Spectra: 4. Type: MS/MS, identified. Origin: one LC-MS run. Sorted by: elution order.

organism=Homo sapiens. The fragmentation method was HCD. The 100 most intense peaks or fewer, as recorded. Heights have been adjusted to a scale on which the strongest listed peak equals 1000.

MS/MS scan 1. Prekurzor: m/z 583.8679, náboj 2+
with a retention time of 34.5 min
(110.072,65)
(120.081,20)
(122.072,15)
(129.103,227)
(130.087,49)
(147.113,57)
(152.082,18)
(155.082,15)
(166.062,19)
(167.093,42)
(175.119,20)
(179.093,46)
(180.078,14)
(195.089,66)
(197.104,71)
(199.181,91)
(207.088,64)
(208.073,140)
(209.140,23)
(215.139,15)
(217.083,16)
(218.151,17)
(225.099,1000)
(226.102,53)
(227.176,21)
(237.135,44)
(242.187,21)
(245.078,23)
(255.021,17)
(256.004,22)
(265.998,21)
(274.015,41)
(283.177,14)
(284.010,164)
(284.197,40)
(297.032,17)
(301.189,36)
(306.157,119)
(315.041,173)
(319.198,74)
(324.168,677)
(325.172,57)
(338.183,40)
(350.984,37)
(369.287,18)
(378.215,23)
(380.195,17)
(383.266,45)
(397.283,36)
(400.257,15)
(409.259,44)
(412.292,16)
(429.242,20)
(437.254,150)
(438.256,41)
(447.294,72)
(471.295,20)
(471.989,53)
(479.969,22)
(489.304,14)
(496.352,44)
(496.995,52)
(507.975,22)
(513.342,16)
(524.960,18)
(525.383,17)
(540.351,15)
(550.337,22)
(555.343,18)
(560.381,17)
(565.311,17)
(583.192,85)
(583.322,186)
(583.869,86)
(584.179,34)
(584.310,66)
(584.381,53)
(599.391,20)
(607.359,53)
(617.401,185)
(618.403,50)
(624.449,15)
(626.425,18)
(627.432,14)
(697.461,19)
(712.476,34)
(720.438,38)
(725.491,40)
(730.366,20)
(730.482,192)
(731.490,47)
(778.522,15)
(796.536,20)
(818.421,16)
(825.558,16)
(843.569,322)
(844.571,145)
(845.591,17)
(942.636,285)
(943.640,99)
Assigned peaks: {"110.072": "immonium H", "129.103": "y1-18", "130.087": "y1-17", "147.113": "y1", "197.104": "a2", "199.181": "internal II-28", "207.088": "b2-18", "209.140": "internal HV-28", "218.151": "y2", "225.099": "b2", "226.102": "b2 iso1", "227.176": "internal II", "237.135": "internal HV", "242.187": "internal LK", "284.197": "internal IIG", "301.189": "y3-18", "306.157": "b3-18", "319.198": "y3", "324.168": "b3", "325.172": "b3 iso1", "383.266": "internal VIIG", "397.283": "internal IIGL", "400.257": "internal GLKT", "409.259": "a4", "412.292": "internal IGLK", "437.254": "b4", "438.256": "b4 iso1", "447.294": "y4", "540.351": "y10^2", "550.337": "b5", "560.381": "y5", "583.869": "parent^2", "599.391": "y6-18", "607.359": "b6", "617.401": "y6", "618.403": "y6 iso1", "712.476": "y7-18", "720.438": "b7", "730.482": "y7", "731.490": "y7 iso1", "825.558": "y8-18", "843.569": "y8", "844.571": "y8 iso1", "942.636": "y9", "943.640": "y9 iso1"}
Matches:
- SHVIIGLKTAK (confidence 99%)

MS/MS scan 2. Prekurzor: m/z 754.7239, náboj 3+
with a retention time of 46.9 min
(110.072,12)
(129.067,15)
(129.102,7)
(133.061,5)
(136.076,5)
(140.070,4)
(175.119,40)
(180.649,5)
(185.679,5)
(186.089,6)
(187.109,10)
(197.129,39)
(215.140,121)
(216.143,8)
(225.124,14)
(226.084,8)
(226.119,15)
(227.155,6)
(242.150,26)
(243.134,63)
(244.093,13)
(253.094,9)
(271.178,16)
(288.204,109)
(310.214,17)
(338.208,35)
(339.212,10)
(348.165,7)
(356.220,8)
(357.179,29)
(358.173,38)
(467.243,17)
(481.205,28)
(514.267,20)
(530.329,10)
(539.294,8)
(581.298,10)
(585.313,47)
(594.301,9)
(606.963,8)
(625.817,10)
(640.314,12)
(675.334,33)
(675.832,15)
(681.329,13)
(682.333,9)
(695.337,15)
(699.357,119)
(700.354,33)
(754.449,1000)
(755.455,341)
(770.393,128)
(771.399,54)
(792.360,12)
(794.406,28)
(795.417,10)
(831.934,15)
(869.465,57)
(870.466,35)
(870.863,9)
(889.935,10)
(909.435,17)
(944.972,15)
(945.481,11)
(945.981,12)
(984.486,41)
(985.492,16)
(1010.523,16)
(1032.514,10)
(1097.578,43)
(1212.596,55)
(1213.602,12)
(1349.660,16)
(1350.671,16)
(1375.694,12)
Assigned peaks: {"110.072": "immonium H", "133.061": "y2", "186.089": "internal AN", "215.140": "a2", "216.143": "a2 iso1", "225.124": "b2-18", "226.119": "internal PQ", "242.150": "internal IQ", "243.134": "b2", "244.093": "y3-17", "253.094": "internal HD", "338.208": "b3-18", "339.212": "b3-18 iso1", "356.220": "b3", "357.179": "internal IQD", "358.173": "y4", "481.205": "internal HDLD", "581.298": "b5-18", "585.313": "y6", "675.334": "y13^2", "675.832": "y13^2 iso1", "699.357": "y7", "700.354": "y7 iso1", "770.393": "y8", "771.399": "y8 iso1", "831.934": "y16^2", "869.465": "y9", "870.466": "y9 iso1", "944.972": "y18-17^2", "945.481": "y18-17^2 iso1", "945.981": "y18-17^2 iso2", "984.486": "y10", "985.492": "y10 iso1", "1097.578": "y11", "1212.596": "y12", "1213.602": "y12 iso1", "1349.660": "y13", "1350.671": "y13 iso1", "1375.694": "b12-17"}
Matches:
- EIIQDVTLHDLDVANARPQGG via the M+1 peak (confidence 90%)

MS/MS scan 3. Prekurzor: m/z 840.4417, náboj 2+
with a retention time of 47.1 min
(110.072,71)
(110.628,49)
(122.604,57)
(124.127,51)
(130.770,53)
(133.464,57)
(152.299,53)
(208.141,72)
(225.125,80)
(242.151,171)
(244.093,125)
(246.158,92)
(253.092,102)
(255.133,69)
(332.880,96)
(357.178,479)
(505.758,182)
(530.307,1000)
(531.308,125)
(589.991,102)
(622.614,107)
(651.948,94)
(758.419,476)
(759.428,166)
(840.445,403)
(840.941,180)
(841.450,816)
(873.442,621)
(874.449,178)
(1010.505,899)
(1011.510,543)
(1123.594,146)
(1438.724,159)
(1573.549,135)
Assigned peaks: {"110.072": "immonium H", "225.125": "b2-17", "242.151": "b2", "244.093": "internal QD", "246.158": "y2", "357.178": "b3", "505.758": "y9^2", "530.307": "y5", "531.308": "y5 iso1", "758.419": "y7", "759.428": "y7 iso1", "840.445": "parent^2", "840.941": "parent^2 iso1", "873.442": "y8", "874.449": "y8 iso1", "1010.505": "y9", "1011.510": "y9 iso1", "1123.594": "y10", "1438.724": "y13"}
Matches:
- IQDVTLHDLDVANAR (confidence 99%)

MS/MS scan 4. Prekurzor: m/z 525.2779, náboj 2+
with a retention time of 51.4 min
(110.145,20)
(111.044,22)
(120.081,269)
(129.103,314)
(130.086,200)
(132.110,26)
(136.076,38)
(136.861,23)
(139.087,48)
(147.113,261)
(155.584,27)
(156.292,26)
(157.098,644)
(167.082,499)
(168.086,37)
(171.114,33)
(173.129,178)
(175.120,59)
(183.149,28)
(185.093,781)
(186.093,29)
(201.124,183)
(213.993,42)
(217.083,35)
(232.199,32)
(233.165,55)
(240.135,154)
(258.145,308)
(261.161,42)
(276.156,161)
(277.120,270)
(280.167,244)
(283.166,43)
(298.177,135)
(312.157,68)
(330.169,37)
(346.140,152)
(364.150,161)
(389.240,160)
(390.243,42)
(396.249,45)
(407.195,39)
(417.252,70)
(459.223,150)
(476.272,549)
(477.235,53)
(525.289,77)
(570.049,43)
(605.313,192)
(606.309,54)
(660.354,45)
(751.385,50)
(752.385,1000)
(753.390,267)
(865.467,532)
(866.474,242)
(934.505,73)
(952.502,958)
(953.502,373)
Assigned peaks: {"120.081": "immonium F", "129.103": "y1-18", "130.086": "y1-17", "147.113": "y1", "157.098": "a2", "167.082": "b2-18", "168.086": "b2-18 iso1", "173.129": "internal SI-28", "185.093": "b2", "201.124": "internal SI", "217.083": "internal ES", "233.165": "internal IF-28", "258.145": "y2-18", "261.161": "internal IF", "276.156": "y2", "277.120": "internal FE", "280.167": "b3-18", "298.177": "b3", "312.157": "internal ESL-18", "330.169": "internal ESL", "346.140": "internal FES-18", "364.150": "internal FES", "389.240": "y3", "390.243": "y3 iso1", "476.272": "y4", "477.235": "internal SIFE", "605.313": "y5", "752.385": "y6", "753.390": "y6 iso1", "865.467": "y7", "866.474": "y7 iso1", "952.502": "y8", "953.502": "y8 iso1"}
Matches:
- PSIFESLQ(deam)K (confidence 99%)